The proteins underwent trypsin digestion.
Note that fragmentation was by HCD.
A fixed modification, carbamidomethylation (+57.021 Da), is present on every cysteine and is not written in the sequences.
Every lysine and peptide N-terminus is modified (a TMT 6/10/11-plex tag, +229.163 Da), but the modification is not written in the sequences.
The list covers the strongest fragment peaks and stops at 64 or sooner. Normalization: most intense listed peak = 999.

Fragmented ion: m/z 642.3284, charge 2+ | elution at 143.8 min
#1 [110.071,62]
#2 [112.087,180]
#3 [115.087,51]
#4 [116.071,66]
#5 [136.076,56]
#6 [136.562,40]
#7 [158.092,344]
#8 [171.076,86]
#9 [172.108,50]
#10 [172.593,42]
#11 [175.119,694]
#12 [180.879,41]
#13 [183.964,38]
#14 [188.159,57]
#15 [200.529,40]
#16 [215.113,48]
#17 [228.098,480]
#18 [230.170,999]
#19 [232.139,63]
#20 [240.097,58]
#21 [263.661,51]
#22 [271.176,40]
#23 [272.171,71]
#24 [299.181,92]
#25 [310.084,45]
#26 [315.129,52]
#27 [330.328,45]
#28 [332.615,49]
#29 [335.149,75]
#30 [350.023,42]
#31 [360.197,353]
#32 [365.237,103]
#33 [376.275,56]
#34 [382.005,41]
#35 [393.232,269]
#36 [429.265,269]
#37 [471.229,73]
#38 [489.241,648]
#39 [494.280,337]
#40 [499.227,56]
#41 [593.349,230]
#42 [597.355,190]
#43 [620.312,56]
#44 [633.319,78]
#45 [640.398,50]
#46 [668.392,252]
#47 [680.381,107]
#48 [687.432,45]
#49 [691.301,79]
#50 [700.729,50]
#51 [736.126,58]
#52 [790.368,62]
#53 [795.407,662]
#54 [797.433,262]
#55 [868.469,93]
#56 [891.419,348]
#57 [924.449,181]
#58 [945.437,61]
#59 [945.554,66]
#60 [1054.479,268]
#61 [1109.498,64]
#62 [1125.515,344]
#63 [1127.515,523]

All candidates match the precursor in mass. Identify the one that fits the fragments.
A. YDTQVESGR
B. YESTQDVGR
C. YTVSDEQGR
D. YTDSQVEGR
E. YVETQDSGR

C
In terms of matched b and y ions, the counts are 4 for A, 4 for B, 13 for C, 6 for D and 4 for E.

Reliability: confident
Peaks accounted for:
ion	m/z
immonium R-NH3	112.087
immonium Y	136.076
y1-NH3	158.092
y1	175.119
y2-NH3	215.113
whole tag	230.170
y2	232.139
int. EQG	315.129
y3	360.197
a1	365.237
b1	393.232
y4-H2O	471.229
y4	489.241
b2	494.280
b3	593.349
precursor-H2O^2+	633.319
b4	680.381
y6	691.301
y7	790.368
b5	795.407
y8	891.419
b6	924.449